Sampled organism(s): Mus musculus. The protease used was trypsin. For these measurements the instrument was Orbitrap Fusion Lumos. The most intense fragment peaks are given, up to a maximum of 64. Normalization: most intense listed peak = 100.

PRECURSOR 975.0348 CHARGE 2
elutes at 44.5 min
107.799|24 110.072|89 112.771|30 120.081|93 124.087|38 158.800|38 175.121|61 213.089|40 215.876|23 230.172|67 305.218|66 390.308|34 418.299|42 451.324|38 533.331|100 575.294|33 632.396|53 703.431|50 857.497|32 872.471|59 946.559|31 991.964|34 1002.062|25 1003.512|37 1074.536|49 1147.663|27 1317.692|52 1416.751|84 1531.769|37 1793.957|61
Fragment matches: 175.121 is y1 +R; 575.294 is y5; 872.471 is y8 +PVT; 1003.512 is y9 +M; 1074.536 is y10 +A; 1317.692 is y13 +ATA; 1416.751 is y14 +V; 1531.769 is y15 +D; 418.299 is b1 +[TMTpro]-L; 533.331 is b2 +D; 632.396 is b3 +V; 703.431 is b4 +A; 946.559 is b7 +TAA; 857.497 is b6-18; 390.308 is a1; 305.218 is intact tag
Possible identities:
#1 [TMTpro]-LDVATAAMPVTPMATR (99%)
PTMs: a TMTpro tag on the N-terminus
Calculated monoisotopic mass: 1948.0446 Da
Mass error: +5.3 ppm
Share of listed intensity explained: 57%
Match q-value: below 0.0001
Measured neutral mass: 1948.055 Da